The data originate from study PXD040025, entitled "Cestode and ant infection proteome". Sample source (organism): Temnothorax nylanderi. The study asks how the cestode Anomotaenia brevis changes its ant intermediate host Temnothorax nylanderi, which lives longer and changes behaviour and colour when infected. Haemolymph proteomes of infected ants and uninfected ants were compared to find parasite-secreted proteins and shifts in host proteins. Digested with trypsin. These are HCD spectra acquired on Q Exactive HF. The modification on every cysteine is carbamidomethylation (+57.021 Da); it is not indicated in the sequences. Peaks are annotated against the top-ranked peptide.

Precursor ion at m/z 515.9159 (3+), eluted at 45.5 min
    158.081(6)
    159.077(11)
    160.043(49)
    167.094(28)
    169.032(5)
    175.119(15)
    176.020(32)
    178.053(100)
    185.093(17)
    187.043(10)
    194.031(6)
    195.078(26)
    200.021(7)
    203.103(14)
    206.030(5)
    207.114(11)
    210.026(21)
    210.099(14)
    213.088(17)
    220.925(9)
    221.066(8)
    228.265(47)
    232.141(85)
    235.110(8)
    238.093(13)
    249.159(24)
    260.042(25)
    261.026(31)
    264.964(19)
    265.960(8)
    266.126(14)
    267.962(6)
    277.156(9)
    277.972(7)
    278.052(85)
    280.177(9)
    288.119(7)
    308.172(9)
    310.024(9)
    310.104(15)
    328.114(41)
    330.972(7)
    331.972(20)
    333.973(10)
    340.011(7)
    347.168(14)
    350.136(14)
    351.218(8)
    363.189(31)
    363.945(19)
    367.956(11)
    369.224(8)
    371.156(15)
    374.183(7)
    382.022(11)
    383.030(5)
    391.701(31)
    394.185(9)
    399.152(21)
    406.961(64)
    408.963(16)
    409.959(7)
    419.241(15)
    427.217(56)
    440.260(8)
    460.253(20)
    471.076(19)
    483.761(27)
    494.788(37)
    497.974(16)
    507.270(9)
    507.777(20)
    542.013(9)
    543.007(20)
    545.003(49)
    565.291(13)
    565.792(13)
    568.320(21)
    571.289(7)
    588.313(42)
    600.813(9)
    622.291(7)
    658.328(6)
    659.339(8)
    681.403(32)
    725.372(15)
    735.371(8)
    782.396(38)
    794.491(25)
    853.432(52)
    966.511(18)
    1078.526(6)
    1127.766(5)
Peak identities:
y1: 175.12
a2: 203.10
b2-H2O: 213.09
y2: 232.14
internal AGH: 266.13
internal TDA: 288.12
b3-H2O: 328.11
y3: 347.17
internal DAY: 350.14
y6++: 363.19
y7++: 391.70
internal AGHQ: 394.19
b4-H2O: 399.15
y8++: 427.22
y4: 460.25
y9++: 483.76
y10++: 565.29
y10++ iso1: 565.79
y5-NH3: 571.29
y5: 588.31
y11++: 600.81
y12++: 658.33
y6: 725.37
y7: 782.40
y8: 853.43
y9: 966.51
Call: ETDAYLAGHQIDGR, secure
Chemical formula: C65H100N20O24
Calculated monoisotopic mass: 1544.7219 Da
Intensity explained: 34%
Bonds covered: 12 of 13
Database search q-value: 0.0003
Precursor neutral mass: 1544.726 Da
Residues the ladder does not order: E1-T2